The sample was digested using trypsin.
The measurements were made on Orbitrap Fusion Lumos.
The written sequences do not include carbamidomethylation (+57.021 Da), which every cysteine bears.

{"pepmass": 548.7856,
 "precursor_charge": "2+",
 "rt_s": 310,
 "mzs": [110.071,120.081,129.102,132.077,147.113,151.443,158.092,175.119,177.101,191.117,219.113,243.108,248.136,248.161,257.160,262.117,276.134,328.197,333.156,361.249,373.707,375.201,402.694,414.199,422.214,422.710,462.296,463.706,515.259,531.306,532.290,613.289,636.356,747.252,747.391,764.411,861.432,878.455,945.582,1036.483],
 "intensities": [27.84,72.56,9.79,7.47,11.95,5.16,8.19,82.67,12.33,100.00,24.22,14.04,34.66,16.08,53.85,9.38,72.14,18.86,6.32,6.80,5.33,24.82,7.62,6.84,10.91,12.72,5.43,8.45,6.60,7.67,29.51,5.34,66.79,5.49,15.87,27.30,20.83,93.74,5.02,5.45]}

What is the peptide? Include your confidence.
AFNQSSTLTK, 99%

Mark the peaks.
147.113 y1 | 248.161 y2 | 361.249 y3 | 462.296 y4 | 636.356 y6 | 764.411 y7 | 878.455 y8 | 219.113 b2 | 333.156 b3 | 129.102 y1-18 | 531.306 y5-18 | 532.290 y5-17 | 747.391 y7-17 | 373.707 y7-18^2 | 861.432 y8-17 | 191.117 a2 | 243.108 internal NQ | 262.117 internal FN | 120.081 F immonium

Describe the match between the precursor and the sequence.
The theoretical value, m/z 548.7853, yields a relative error of +0.6 ppm.

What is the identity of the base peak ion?
m/z 191.117 = a2; the first 2 residues (AF), charge 1+, minus CO.